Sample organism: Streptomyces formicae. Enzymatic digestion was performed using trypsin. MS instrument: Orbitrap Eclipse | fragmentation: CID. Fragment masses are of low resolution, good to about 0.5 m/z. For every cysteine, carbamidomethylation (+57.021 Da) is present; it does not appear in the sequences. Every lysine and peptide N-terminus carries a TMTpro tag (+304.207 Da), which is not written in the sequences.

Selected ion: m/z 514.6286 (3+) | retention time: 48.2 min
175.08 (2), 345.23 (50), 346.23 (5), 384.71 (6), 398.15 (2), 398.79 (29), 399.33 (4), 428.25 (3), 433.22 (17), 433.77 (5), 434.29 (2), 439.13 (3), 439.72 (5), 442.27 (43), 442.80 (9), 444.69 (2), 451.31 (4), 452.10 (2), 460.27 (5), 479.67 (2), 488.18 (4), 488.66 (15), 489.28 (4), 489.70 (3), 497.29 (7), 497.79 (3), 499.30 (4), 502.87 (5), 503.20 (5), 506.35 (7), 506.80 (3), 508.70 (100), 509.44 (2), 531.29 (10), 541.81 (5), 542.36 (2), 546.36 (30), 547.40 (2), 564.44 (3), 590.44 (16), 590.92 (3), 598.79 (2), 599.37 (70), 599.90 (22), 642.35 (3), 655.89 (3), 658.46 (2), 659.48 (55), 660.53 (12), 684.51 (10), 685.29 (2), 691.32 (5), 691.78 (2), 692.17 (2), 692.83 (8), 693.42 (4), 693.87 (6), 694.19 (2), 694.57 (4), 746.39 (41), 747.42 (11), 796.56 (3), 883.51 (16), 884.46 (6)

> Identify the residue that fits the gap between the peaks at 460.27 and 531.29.
The gap is 71.02, which matches alanine (A), residue mass 71.04.

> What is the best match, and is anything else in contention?
1) QIIHSQADIGR	99%

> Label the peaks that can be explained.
{"175.08": "y1", "345.23": "y3", "460.27": "y4", "531.29": "y5", "746.39": "y7", "546.36": "b2", "659.48": "b3", "796.56": "b4", "398.79": "b4²⁺", "506.35": "b6²⁺", "541.81": "b7²⁺", "599.37": "b8²⁺", "655.89": "b9²⁺", "684.51": "b10²⁺", "590.44": "b8-H2O²⁺", "442.27": "y8²⁺ or b5²⁺", "883.51": "b5 or y8", "508.70": "parent-H2O³⁺", "547.40": "b2+i", "660.53": "b3+i", "747.42": "y7+i"}

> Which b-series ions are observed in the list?
b2, b3, b4, b6, b7, b8, b9 and b10.